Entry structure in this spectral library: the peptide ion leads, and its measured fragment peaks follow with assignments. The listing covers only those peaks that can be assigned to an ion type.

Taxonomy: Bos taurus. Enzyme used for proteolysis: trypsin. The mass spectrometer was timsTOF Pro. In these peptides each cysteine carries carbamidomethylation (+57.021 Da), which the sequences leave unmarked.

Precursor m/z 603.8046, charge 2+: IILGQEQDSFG
{412.256, 24} = int(ILGQ)
{525.335, 37} = b5
{654.378, 28} = b6
{782.440, 40} = b7
{897.465, 33} = b8
{966.488, 51} = b9-H2O
{967.484, 100} = b9-NH3
{980.429, 15} = y9
{984.505, 36} = b9
{985.505, 41} = b9 13C
Probability correct: 99%

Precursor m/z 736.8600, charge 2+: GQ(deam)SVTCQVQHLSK
{234.144, 30} = y2
{274.109, 18} = b3
{345.177, 40} = a4
{373.171, 25} = b4
{484.289, 40} = y4
{550.786, 100} = y9^2
{600.325, 25} = y10^2
{612.350, 75} = y5
{643.826, 67} = y11^2
{654.815, 12} = b12-H2O^2
{708.343, 33} = y12^2
{728.346, 65} = precursor-NH3^2
{839.480, 30} = y7
{844.345, 11} = b8-NH3
{999.507, 78} = y8
{1100.544, 16} = y9
Probability correct: 99%